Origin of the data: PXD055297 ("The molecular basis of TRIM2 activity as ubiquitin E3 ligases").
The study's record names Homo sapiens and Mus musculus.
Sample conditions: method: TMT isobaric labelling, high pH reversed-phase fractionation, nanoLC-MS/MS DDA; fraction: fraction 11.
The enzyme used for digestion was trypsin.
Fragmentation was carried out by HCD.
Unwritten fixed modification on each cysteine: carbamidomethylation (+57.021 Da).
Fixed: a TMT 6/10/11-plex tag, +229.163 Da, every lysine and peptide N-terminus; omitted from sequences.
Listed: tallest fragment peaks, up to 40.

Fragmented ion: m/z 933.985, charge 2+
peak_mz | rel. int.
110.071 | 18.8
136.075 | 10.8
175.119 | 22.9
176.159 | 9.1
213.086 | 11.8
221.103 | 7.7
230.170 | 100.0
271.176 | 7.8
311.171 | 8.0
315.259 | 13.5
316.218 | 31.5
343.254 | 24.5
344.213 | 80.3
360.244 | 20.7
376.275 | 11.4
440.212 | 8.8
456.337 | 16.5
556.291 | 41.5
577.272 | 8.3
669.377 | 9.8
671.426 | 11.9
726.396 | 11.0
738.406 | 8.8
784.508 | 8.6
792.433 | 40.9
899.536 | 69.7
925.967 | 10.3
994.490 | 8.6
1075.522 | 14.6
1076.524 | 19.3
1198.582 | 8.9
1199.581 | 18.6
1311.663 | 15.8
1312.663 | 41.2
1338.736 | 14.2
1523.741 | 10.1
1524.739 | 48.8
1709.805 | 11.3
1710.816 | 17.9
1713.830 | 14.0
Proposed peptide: NPDLGFSDYAAAQLR
Assignment confidence: firm, 99%
Not ruled out: n/a
Mods: only the fixed ones | Explained intensity: 50% | Backbone bonds with an ion: 7 of 14 | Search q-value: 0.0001 | Order taken from the database: P2-D3, S7-D8, Y9-L14
Fragment matches:
ion	m/z
y1	175.119
y7	792.433
y9	994.490
y11	1198.582
y12	1311.663
y14	1523.741
b1	344.213
b3	556.291
b4	669.377
b5	726.396
b8	1075.522
y2-NH3	271.176
a1	316.218
Imm-Y	136.075
intact tag	230.170
b8 M+1	1076.524